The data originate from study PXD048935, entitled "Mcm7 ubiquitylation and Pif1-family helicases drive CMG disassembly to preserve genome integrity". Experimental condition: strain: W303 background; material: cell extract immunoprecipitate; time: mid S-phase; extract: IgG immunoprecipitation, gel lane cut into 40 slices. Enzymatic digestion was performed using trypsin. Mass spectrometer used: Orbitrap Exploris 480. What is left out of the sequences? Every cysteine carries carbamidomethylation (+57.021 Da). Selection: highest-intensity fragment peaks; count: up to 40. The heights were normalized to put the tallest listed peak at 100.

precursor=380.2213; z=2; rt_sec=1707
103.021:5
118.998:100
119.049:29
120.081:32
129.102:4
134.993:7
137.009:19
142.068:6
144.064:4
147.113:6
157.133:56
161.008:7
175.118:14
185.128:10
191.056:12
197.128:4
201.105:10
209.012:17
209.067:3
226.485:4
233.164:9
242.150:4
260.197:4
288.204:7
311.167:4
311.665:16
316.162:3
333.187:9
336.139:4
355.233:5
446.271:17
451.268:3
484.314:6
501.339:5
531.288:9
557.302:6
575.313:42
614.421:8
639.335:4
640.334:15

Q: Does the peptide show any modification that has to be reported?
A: No, none.

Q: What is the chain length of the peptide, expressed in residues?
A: 7 residues.

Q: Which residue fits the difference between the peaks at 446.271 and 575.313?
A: That is a gap of 129.042, so it matches glutamate (E) (residue mass 129.043).

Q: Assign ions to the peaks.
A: y1 +R 175.12, y3 +GT 333.19, y4 +L 446.27, y5 +E 575.31, b2 +AI 185.13, y3-NH3 316.16, y5-H2O 557.30, a2 157.13

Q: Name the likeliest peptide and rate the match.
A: AIELGTR
Match probability: 0.95